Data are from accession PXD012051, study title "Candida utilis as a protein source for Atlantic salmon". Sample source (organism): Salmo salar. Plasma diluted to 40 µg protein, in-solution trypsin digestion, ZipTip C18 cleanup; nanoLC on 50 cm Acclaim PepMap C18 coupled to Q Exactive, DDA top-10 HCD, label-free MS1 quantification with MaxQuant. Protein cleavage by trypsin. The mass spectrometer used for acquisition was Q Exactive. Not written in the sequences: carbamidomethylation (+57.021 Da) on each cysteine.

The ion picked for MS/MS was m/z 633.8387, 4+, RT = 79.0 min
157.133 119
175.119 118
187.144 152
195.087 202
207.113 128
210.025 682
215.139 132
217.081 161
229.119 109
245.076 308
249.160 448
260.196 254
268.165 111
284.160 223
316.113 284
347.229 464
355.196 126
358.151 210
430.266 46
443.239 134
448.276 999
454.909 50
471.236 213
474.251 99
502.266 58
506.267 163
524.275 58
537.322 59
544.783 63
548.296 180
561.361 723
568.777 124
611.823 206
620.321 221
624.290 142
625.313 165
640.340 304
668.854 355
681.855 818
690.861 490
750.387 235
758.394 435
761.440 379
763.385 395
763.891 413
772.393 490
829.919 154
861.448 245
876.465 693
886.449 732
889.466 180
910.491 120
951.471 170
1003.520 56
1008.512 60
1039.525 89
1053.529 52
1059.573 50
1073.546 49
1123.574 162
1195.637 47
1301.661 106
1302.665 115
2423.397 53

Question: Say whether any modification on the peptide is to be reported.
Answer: No, none.

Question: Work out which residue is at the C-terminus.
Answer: K = lysine.

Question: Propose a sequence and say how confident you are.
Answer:
1. LYGHYVRPHVGTYLDEAITSIK [0.99]

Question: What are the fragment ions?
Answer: y(2) 260.20 | y(3) 347.23 | y(4) 448.28 | y(5) 561.36 | y(7) 761.44 | y(8) 876.47 | b(4) 471.24 | b(7) 889.47 | b(9) 1123.57 | b(10) 2+ 611.82 | b(11) 2+ 640.34 | b(12) 2+ 690.86 | b(13) 2+ 772.39 | b(15) 2+ 886.45 | y(4)-H2O 430.27 | b(12)-H2O 2+ 681.86 | b(13)-H2O 2+ 763.39 | a(2) 249.16 | a(4) 443.24 | int. IT-CO 187.14 | int. GH 195.09 | int. IT 215.14 | int. DE-CO 217.08 | int. LD 229.12 | int. DE 245.08 | int. DEA 316.11 | int. YGH 358.15 | b(13)-H2O 2+ M+1 763.89

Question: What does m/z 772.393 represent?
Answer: At m/z 772.393 the ion is b(13) 2+, which denotes the first 13 residues (LYGHYVRPHVGTY), charge 2+.

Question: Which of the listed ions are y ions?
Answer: y2, y3, y4, y5, y7 and y8.

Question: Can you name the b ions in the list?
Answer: b4, b7, b9, b10, b11, b12, b13 and b15.